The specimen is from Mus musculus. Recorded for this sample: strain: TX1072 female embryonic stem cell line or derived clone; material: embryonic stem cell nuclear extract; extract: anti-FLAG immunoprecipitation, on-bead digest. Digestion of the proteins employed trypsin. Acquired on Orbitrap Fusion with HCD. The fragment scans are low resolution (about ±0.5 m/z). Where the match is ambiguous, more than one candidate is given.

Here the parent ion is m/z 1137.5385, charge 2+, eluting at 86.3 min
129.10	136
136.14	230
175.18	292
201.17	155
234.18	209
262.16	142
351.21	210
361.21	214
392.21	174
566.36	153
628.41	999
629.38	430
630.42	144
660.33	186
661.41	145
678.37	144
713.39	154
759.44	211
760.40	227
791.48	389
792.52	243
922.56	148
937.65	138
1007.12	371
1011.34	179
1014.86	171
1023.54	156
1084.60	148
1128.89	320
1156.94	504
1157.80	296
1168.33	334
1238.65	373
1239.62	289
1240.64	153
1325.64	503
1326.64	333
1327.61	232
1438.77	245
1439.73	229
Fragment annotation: y(3) +FGK at 351.21; y(5) +SQ at 566.36; y(6) +F at 713.39; b(2) +NF at 262.16; b(7) at 791.48; y(1)-H2O at 129.10; a(2) at 234.18; precursor-NH3^2 at 1128.89; b(7) iso1 at 792.52
Ranked matches:
- NFGEEVDDGNLKELFSQFGK isolated at M+1 (25%)
- DLYANTVLSGGTTMYPDIADR isolated at M+1 (5%)
Precursor neutral mass: 2273.062 Da (M+1 peak)